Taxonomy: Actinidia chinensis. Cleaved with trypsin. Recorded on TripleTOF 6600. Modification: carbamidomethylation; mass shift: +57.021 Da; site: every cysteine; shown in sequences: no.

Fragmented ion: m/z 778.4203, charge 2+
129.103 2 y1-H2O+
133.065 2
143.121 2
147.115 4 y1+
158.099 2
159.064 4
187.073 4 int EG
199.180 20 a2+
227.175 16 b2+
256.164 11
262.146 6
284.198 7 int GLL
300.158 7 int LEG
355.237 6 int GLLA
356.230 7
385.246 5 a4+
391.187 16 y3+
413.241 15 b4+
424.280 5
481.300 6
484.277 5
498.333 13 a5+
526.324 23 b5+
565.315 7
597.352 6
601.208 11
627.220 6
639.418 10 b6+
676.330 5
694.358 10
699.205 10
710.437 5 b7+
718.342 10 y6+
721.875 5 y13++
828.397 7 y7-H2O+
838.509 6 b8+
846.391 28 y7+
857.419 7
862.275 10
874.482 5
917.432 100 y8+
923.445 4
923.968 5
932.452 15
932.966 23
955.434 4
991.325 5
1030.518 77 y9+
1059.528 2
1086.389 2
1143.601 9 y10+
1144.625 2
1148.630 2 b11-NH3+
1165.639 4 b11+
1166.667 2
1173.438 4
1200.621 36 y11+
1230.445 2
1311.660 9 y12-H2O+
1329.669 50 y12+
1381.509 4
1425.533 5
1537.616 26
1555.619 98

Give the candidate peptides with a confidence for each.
{"ILEGLLAQNNVEDK": "99%"}

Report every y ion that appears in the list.
y1, y3, y6, y7, y8, y9, y10, y11, y12 and y13.

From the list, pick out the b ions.
b2, b4, b5, b6, b7, b8 and b11.

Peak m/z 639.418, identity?
Peak m/z 639.418 -> b6+: the first 6 residues (ILEGLL), charge 1+.

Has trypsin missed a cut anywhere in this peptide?
There are none.